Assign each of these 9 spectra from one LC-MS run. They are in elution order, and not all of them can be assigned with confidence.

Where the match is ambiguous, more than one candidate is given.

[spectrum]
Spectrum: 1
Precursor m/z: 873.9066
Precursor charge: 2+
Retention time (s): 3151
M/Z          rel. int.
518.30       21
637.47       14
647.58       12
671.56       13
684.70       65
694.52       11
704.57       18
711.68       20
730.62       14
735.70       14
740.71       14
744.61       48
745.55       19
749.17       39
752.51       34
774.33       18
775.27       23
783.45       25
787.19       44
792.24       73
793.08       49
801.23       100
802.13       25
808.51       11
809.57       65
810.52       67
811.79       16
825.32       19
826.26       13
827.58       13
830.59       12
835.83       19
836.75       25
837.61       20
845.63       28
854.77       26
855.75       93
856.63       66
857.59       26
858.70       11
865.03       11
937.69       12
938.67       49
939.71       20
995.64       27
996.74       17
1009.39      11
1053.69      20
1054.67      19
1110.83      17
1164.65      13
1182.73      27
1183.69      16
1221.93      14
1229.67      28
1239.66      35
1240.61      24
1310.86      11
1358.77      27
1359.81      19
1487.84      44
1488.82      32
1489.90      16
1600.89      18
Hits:
1. YSE(cam)KEDKYEEEIK - very weak, 30%
2. YSEKE(cam)DKYEEEIK - very weak, 20%
3. YSEKED(cam)KYEEEIK - very weak, 15%
4. YSEK(cam)EDKYEEEIK - very weak, 5%
The peaks do not settle the modification site.
Assigned peaks for the first candidate: 801.23 (b12²⁺); 810.52 (y6); 809.57 (b6); 938.67 (y7); 744.61 (b11²⁺); 1487.84 (b11); 749.17 (y11²⁺); 1488.82 (b11 13C); 1229.67 (b9); 1182.73 (y9); 1358.77 (b10); 518.30 (y4); 939.71 (y7 13C); 1053.69 (y8); 1359.81 (b10 13C); 1600.89 (b12); 1183.69 (y9 13C); 647.58 (y5); 937.69 (b7); 865.03 (p-H2O²⁺); 694.52 (b5); 1310.86 (y10)

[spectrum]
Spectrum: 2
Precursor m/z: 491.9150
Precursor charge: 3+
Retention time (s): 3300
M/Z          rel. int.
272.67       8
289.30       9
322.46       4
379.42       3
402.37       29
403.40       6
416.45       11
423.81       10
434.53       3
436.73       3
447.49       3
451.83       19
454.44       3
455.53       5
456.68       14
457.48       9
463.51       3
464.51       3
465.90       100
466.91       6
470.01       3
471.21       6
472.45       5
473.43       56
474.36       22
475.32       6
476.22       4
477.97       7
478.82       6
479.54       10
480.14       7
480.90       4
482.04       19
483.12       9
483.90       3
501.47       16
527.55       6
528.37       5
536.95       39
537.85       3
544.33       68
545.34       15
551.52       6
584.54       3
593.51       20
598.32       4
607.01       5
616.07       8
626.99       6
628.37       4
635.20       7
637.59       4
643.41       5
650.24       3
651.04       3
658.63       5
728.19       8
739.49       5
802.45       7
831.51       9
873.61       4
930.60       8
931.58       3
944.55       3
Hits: no reliable match

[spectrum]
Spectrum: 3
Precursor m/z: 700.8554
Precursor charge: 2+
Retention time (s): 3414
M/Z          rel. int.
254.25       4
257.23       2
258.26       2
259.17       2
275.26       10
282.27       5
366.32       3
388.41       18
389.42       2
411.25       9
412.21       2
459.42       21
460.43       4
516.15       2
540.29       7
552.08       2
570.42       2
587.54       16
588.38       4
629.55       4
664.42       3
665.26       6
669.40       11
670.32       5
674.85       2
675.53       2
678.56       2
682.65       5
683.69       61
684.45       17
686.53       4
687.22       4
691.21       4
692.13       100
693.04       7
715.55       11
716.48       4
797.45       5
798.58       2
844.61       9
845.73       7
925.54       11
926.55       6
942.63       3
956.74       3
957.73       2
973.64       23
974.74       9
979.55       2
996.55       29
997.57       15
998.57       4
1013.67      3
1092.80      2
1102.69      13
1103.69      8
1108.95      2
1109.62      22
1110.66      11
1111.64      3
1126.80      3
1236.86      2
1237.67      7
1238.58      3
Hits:
1. (cam)-QLEEEQQALQK - very weak, 25%
2. QLE(cam)EEQQALQK - very weak, 5%
The peaks do not settle the modification site.
Assigned peaks for the first candidate: 692.13 (p-H2O²⁺); 996.55 (b8-NH3); 973.64 (y8); 1109.62 (b9-NH3); 459.42 (y4); 388.41 (y3); 587.54 (y5); 997.57 (b8-NH3 13C); 1102.69 (y9); 669.40 (b5-NH3); 925.54 (b7-NH3); 715.55 (y6); 1110.66 (b9-NH3 13C); 275.26 (y2); 411.25 (b3-NH3); 844.61 (y7); 974.74 (y8 13C); 1103.69 (y9 13C); 1237.67 (b10-NH3); 540.29 (b4-NH3); 926.55 (b7-NH3 13C); 797.45 (b6-NH3); 670.32 (b5-NH3 13C); 282.27 (b2-NH3); 716.48 (y6 13C); 460.43 (y4 13C); 588.38 (y5 13C); 686.53 (b5); 1238.58 (b10-NH3 13C); 942.63 (b7); 1013.67 (b8); 1126.80 (b9); 798.58 (b6-NH3 13C); 258.26 (y2-NH3); 257.23 (y2-H2O); 389.42 (y3 13C); 552.08 (y9²⁺); 412.21 (b3-NH3 13C); 570.42 (y5-NH3)

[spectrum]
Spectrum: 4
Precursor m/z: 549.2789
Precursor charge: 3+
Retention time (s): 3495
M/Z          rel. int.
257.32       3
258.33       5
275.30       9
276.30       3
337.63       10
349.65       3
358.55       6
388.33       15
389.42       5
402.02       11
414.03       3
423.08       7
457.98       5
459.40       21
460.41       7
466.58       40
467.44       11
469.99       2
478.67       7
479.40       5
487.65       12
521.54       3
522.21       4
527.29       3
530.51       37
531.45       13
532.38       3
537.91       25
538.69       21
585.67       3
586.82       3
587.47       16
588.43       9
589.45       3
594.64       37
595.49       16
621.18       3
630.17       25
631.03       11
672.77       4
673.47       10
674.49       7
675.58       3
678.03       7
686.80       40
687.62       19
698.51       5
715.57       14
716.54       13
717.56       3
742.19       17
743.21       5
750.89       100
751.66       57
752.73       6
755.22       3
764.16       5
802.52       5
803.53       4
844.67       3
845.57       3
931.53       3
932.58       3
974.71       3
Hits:
1. C(cam)K(me)QLEEEQQALQK - moderate, 70%
2. C(cam)KQLE(me)EEQQALQK - very weak, 15%
The peaks do not settle the modification site.
Assigned peaks for the first candidate: 686.80 (b11²⁺); 466.58 (b7²⁺); 594.64 (b9²⁺); 530.51 (b8²⁺); 630.17 (b10²⁺); 459.40 (y4); 587.47 (y5); 388.33 (y3); 715.57 (y6); 487.65 (y8²⁺); 402.02 (b6²⁺); 673.47 (b5); 275.30 (y2); 460.41 (y4 13C); 802.52 (b6); 389.42 (y3 13C); 698.51 (y6-NH3); 931.53 (b7); 844.67 (y7)

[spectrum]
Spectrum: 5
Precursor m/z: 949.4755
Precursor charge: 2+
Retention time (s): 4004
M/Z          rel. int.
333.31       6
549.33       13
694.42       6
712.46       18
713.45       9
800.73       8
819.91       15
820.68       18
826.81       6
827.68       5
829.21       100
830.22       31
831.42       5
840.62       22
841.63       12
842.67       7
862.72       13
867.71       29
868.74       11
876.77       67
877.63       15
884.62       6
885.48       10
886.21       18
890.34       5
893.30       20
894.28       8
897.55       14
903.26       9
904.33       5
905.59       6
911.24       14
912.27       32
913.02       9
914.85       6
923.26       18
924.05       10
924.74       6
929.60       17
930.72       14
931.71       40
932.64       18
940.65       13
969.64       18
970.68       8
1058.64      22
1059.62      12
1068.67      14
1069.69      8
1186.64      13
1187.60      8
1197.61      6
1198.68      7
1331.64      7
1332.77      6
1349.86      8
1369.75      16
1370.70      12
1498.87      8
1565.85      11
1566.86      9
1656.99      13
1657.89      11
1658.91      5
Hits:
1. LKGTED(cam)EVEKYSESVK - moderate, 80%
2. LKGTE(cam)DEVEKYSESVK - very weak, 5%
3. LKGTEDE(cam)VEKYSESVK - very weak, 5%
The peaks do not settle the modification site.
Assigned peaks for the first candidate: 829.21 (y14²⁺); 876.77 (b15²⁺); 1058.64 (b9); 840.62 (y7); 893.30 (y15²⁺); 969.64 (y8); 712.46 (y6); 929.60 (b8); 1369.75 (y11); 1068.67 (y9); 1656.99 (y14); 549.33 (y5); 940.65 (p-H2O²⁺); 1186.64 (b10); 841.63 (y7 13C); 1059.62 (b9 13C); 1370.70 (y11 13C); 1565.85 (b13); 1657.89 (y14 13C); 713.45 (y6 13C); 1566.86 (b13 13C); 1187.60 (b10 13C); 1349.86 (b11); 1498.87 (y12); 970.68 (y8 13C); 800.73 (y13²⁺); 1069.69 (y9 13C); 1331.64 (b11-H2O); 1197.61 (y10); 333.31 (y3); 694.42 (y6-H2O)

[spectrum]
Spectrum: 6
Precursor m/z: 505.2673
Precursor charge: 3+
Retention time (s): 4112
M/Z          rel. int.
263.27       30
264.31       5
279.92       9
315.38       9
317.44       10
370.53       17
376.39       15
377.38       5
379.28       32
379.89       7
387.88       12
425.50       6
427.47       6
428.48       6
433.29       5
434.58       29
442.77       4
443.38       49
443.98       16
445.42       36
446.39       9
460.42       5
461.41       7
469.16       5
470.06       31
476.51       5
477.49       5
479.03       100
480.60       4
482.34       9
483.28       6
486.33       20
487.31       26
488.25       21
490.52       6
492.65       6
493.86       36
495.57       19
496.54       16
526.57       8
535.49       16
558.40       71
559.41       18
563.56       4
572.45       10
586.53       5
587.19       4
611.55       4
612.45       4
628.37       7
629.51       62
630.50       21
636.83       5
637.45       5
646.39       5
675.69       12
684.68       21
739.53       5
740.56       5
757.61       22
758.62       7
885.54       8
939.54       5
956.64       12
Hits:
1. QLEEEQQALQK(ac)K - moderate, 80%
2. QLEEEQQALQKK(ac) - very weak, 5%
The peaks do not settle the modification site.
Assigned peaks for the first candidate: 479.03 (b8²⁺); 558.40 (y4); 629.51 (y5 or b5); 443.38 (y7²⁺ or b7²⁺); 445.42 (y3); 379.28 (b6²⁺ or y6²⁺); 470.06 (b8-H2O²⁺); 434.58 (b7-H2O²⁺ or y7-H2O²⁺); 757.61 (y6 or b6); 684.68 (b11²⁺ or y11-H2O²⁺); 559.41 (y4 13C); 370.53 (b6-H2O²⁺ or y6-H2O²⁺); 535.49 (b9²⁺); 956.64 (b8); 675.69 (b11-H2O²⁺); 317.44 (y2); 572.45 (y9²⁺); 279.92 (y4²⁺); 315.38 (y5²⁺ or b5²⁺); 446.39 (y3 13C); 482.34 (b4-H2O); 885.54 (b7 or y7); 427.47 (y3-H2O)

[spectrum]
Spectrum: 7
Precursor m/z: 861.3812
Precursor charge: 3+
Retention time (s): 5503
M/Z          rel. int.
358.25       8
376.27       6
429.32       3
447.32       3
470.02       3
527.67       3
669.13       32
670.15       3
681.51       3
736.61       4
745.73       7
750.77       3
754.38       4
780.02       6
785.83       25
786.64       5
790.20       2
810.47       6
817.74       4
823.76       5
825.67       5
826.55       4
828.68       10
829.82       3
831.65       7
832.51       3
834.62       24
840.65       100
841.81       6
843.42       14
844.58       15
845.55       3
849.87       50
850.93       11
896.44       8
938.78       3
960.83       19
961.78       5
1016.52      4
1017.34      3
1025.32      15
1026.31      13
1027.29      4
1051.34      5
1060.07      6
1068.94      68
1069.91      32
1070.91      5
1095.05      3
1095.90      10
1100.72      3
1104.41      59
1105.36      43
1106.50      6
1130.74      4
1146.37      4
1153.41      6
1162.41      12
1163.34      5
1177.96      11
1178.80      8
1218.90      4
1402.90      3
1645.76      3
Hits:
1. (fo)-SLM(ox)ASEEEYSTKEDKYEEEIK - weak, 50%
2. S(fo)LM(ox)ASEEEYSTKEDKYEEEIK - very weak, 35%
The peaks do not settle the modification site.
Assigned peaks for the first candidate: 1068.94 (y17²⁺); 1104.41 (y18²⁺); 785.83 (y19³⁺); 960.83 (y15²⁺); 1025.32 (y16²⁺); 1162.41 (b19²⁺); 1177.96 (y19²⁺); 358.25 (b3-H2O); 831.65 (y13²⁺); 376.27 (b3); 810.47 (y6); 447.32 (b4); 429.32 (b4-H2O)

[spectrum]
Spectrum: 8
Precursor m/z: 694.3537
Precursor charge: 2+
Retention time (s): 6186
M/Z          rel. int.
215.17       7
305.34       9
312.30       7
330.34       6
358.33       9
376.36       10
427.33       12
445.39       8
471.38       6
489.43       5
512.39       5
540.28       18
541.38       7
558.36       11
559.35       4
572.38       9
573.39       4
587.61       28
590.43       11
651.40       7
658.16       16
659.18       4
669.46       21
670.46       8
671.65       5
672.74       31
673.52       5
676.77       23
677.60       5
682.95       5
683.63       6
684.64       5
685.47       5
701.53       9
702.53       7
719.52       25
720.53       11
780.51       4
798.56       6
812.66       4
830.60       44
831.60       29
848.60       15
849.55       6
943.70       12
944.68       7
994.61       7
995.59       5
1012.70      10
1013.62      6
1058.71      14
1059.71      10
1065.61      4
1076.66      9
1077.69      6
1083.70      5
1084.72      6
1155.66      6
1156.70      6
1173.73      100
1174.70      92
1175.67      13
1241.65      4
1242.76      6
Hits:
1. TIDDLE(-h2o)ETLASAK - moderate, 80%
Assigned peaks: 1173.73 (y11); 1174.70 (y11 13C); 830.60 (y8); 831.60 (y8 13C); 587.61 (y11²⁺); 719.52 (y7); 669.46 (b6); 540.28 (b5-H2O); 1058.71 (y10); 427.33 (b4-H2O); 943.70 (y9); 590.43 (y6); 558.36 (b5); 720.53 (y7 13C); 1012.70 (b9); 1059.71 (y10 13C); 376.36 (y4); 358.33 (y4-H2O); 305.34 (y3); 701.53 (y7-H2O); 670.46 (b6 13C); 445.39 (b4); 944.68 (y9 13C); 651.40 (b6-H2O); 215.17 (b2); 312.30 (b3-H2O); 994.61 (b9-H2O); 798.56 (b7); 330.34 (b3); 471.38 (y5-H2O); 1155.66 (y11-H2O); 1013.62 (b9 13C); 489.43 (y5); 995.59 (b9-H2O 13C); 1083.70 (b10); 559.35 (b5 13C); 1241.65 (b12); 812.66 (y8-H2O); 1065.61 (b10-H2O); 780.51 (b7-H2O)

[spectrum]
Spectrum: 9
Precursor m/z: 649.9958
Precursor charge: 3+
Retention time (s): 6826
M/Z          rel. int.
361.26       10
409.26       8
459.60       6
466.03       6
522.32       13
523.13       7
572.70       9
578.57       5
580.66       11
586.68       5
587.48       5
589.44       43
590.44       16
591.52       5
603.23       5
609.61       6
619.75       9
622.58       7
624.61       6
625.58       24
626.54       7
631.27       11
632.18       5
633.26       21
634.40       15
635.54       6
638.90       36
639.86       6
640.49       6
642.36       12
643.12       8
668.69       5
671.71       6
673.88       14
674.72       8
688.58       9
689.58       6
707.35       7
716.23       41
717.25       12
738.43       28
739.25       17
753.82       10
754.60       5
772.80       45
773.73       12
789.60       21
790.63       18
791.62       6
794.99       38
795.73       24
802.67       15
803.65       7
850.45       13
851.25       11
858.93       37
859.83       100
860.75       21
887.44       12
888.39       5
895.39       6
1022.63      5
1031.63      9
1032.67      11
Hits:
1. C(cam)AELEE(cam)ELKTVTNNLK - very weak, 15%
2. C(cam)AELE(cam)EELKTVTNNLK - very weak, 10%
3. C(cam)AELEEE(cam)LKTVTNNLK - very weak, 10%
The peaks do not settle the modification site.
Assigned peaks for the first candidate: 589.44 (y5); 858.93 (y14²⁺); 789.60 (y7); 590.44 (y5 13C); 631.27 (b10²⁺); 580.66 (y10²⁺ or b9²⁺); 361.26 (b3); 688.58 (y6); 1031.63 (b8); 459.60 (y8²⁺); 603.23 (b5)

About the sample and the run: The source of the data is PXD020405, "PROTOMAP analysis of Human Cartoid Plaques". The sample derives from Homo sapiens. Conditions of this sample: material: carotid atherosclerotic plaque tissue; clinical group: carotid atherosclerosis; method: SDS-PAGE in-gel tryptic digest, label-free LC-MS/MS; fraction: gel band 14. The digestion used trypsin. Ions fragmented via CID. Fragments were measured at unit resolution, so match them within 0.5 m/z.